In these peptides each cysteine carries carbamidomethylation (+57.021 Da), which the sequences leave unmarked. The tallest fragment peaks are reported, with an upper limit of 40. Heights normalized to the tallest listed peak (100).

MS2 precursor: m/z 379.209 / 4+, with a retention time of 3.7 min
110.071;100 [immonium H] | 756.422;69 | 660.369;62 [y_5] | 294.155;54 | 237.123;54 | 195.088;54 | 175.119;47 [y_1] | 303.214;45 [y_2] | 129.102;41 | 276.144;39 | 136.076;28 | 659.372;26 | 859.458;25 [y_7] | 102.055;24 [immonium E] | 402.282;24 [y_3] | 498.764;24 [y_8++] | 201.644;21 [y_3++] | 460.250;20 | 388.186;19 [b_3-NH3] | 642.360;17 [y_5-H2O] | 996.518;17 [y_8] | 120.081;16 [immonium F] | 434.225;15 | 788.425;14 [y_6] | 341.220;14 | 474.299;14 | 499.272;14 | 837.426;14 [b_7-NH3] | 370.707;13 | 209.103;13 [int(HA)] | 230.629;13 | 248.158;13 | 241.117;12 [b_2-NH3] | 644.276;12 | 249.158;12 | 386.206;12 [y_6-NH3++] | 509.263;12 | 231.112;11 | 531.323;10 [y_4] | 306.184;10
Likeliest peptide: KEFLHAQEEVKR
Conf.: very high, 99%
Also possible: none
PTMs: none | Chemical formula: C67H108N20O20 | Bonds covered: 8 of 11 | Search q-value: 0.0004

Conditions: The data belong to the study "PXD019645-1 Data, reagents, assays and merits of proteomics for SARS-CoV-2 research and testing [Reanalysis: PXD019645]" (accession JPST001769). Enzymatic digestion was performed using trypsin. Source instrument: Orbitrap Fusion Lumos.